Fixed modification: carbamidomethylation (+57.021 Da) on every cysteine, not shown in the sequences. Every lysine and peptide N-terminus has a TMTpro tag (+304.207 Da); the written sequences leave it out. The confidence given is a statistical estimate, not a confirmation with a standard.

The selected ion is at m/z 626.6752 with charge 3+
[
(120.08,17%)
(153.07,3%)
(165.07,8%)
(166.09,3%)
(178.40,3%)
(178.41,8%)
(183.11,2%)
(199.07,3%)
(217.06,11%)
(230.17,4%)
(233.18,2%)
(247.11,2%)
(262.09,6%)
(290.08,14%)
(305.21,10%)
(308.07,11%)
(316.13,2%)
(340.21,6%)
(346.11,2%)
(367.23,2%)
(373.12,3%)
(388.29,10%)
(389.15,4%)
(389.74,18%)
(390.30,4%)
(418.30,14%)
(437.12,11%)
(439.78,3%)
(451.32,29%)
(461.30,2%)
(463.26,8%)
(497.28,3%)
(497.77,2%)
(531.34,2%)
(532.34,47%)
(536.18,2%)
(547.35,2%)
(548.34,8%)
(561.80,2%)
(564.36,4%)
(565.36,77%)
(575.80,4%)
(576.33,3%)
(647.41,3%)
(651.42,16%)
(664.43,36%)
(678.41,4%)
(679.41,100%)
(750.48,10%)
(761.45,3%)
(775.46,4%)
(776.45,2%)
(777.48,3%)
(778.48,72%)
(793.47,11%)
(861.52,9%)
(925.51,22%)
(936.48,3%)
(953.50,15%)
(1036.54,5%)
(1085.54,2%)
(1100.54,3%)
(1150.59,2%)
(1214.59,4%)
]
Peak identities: 451.32 (y1 +K), 565.36 (y2 +N), 664.43 (y3 +V), 793.47 (y4 +E), 953.50 (y5 +C), 1100.54 (y6 +M[+15.9949]), 418.30 (b1 +I), 532.34 (b2 +N), 679.41 (b3 +F), 778.48 (b4 +V), 925.51 (b5 +M[+15.9949]), 1085.54 (b6 +C), 1214.59 (b7 +E), 547.35 (y2-H2O), 548.34 (y2-NH3), 647.41 (y3-NH3), 775.46 (y4-H2O), 776.45 (y4-NH3), 936.48 (y5-NH3), 1036.54 (y6-CH4SO), 761.45 (b4-NH3), 861.52 (b5-CH4SO), 1150.59 (b7-CH4SO), 390.30 (a1), 651.42 (a3), 750.48 (a4), 247.11 (internal VM[+15.9949]), 262.09 (internal CE-CO), 290.08 (internal CE), 308.07 (internal M[+15.9949]C), 389.15 (internal CEV), 437.12 (internal M[+15.9949]CE), 536.18 (internal VM[+15.9949]CE), 120.08 (imm. F), 305.21 (intact tag)
Assignment: INFVM[+15.9949]CEVNK, confident
Mods: oxidation on M5 | Calculated mass: 1877.0036 Da | Error: +0.1 ppm | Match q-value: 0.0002 | Measured neutral mass: 1877.004 Da

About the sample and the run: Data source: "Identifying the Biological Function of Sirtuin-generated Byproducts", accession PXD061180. The material is from Homo sapiens. Sample details: strain: HCT116; material: cell lysate; extract: soluble fraction after 48-58 °C heat gradient; multiplexed treatments: water control, O-acetyl-ADP-ribose, ADP-ribose, nicotinamide, NAD, AMP (1 mM each). The protein sample was treated with trypsin for digestion. MS2 spectra: HCD, acquired on Orbitrap Fusion Lumos.